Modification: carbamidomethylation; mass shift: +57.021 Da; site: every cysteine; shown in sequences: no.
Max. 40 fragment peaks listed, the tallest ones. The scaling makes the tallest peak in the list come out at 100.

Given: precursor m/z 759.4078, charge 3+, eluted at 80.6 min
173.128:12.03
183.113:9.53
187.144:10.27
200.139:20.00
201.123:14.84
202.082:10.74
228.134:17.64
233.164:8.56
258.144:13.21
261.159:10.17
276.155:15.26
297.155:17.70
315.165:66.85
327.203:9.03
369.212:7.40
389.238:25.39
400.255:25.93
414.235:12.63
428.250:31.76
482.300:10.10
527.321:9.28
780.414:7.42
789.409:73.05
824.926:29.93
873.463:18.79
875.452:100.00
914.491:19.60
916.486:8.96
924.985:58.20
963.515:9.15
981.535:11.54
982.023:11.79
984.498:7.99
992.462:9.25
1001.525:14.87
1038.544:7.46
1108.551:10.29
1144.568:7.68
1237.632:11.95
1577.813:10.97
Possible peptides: no confident match

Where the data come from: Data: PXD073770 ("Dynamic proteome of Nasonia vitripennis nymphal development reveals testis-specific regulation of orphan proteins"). Sampled organism(s): Nasonia vitripennis. Proteolytic enzyme: trypsin. Measurements were performed with Q Exactive HF as the instrument.